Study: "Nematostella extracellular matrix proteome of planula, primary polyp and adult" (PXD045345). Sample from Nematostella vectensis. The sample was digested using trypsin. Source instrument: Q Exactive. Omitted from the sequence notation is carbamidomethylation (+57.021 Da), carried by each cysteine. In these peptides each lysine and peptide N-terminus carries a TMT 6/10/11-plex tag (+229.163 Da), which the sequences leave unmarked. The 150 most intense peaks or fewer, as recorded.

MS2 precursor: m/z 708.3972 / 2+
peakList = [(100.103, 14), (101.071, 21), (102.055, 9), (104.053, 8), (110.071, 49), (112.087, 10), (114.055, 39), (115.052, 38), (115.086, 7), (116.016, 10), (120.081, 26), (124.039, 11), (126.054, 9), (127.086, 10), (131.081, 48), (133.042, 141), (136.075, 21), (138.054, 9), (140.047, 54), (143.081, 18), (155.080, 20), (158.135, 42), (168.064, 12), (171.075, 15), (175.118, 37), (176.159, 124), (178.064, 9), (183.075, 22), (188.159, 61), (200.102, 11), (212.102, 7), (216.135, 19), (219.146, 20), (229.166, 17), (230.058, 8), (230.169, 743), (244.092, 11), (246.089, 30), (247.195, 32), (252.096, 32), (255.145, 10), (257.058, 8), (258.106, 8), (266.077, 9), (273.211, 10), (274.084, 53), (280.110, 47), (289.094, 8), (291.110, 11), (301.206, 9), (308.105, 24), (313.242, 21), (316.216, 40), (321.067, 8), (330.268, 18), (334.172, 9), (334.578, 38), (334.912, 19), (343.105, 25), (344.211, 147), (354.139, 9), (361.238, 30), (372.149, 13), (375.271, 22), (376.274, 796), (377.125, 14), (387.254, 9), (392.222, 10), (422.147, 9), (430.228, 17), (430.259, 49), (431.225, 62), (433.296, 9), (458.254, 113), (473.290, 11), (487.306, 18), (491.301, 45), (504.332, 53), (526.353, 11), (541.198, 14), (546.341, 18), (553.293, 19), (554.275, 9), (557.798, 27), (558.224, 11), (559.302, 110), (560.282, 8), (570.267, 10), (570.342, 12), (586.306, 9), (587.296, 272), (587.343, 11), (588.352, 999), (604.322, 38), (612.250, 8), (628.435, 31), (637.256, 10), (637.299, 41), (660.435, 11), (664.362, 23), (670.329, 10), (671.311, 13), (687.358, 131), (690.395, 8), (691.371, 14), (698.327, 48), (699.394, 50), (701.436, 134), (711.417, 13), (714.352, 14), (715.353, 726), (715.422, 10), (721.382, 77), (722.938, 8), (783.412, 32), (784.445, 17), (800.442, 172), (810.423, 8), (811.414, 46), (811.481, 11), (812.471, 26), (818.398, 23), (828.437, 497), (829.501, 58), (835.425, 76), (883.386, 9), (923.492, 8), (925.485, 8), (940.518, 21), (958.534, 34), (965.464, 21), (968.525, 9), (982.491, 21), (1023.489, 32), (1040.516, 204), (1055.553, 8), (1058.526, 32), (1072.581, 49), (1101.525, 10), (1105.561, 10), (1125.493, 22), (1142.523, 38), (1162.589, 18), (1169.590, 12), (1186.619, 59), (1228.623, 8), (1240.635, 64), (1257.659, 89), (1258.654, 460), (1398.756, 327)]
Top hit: NNEQIPDK
Confidence: 99%
Mods: only the fixed ones
Formula: C55[13C]8H104N14[15N]2O20
Monoisotopic mass: 1414.7822 Da
Error: -1.7 ppm
Explained intensity: 62%
Backbone bonds with an ion: 7 of 7
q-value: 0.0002
Protein match: Superoxide dismutase (NEMVEDRAFT_v1g94316, A7RUV6)
Location: 53-60
Protein's organism: Nematostella vectensis
Measured neutral mass: 1414.780 Da
Peak assignments:
immonium Q: 101.071
immonium E: 102.055
cleaved tag: 230.169
NE internal: 244.092
EQ internal: 258.106
a(1): 316.216
b(1): 344.211
NEQ-18 internal: 354.139
NEQ internal: 372.149
y(1): 376.274
a(2): 430.259
b(2): 458.254
y(2)-18: 473.290
y(2): 491.301
a(3): 559.302
b(3)-17: 570.267
y(3)-18: 570.342
b(3): 587.296
y(3): 588.352
a(4): 687.358
b(4)-17: 698.327
precursor-18^2: 699.394
y(4): 701.436
b(4): 715.353
a(5): 800.442
b(5)-18: 810.423
b(5)-17: 811.414
y(5)-18: 811.481
y(5)-17: 812.471
b(5): 828.437
y(5): 829.501
b(6): 925.485
y(6)-18: 940.518
y(6): 958.534
b(7)-17: 1023.489
b(7): 1040.516
y(7)-17: 1055.553
y(7): 1072.581